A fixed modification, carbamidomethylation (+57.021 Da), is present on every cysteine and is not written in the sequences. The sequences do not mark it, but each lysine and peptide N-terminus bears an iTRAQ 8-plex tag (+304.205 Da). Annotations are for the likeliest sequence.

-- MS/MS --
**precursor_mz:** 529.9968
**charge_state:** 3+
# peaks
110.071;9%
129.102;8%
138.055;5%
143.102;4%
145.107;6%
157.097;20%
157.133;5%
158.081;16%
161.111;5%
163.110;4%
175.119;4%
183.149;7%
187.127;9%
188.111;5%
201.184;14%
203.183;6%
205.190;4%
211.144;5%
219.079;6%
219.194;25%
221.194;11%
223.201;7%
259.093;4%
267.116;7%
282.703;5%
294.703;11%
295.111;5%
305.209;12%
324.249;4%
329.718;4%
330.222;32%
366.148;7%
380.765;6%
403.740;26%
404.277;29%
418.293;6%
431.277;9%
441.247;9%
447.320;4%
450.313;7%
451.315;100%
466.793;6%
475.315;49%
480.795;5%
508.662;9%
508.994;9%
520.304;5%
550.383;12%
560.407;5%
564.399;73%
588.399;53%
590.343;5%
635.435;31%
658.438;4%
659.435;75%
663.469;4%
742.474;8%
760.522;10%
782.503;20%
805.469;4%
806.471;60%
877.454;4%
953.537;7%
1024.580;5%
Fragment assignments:
y1 451.32
b4 659.44
y2 564.40
b5 806.47
b3 588.40
b2 475.32
y3 635.44
b1 404.28
y4 782.50
tag ion 305.21
precursor-CH4SO³⁺ M+1 508.99
precursor-CH4SO³⁺ 508.66
b5-CH4SO 742.47
int AM(ox)F 366.15
int M(ox)F-CO 267.12
b6 953.54
int AM(ox) 219.08
int M(ox)F 295.11
b7 1024.58
a3 560.41
y2²⁺ 282.70
a2 447.32
Best match: VALAM(ox)FALK (0.99)
Monoisotopic mass: 1586.9679 Da; Share of listed intensity explained: 62%; Cleavages seen: 8 of 8; Source protein: AAA+ ATPase domain-containing protein (PTTT1_LOCUS14987, A0A8J9X3B3); Organism: Phaeodactylum tricornutum; Precursor neutral mass: 1586.969 Da

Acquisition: The sample analysed here came from Phaeodactylum tricornutum. Conditions of this sample: material: cells. Protease for the digest: trypsin. MS instrument: LTQ Orbitrap Velos.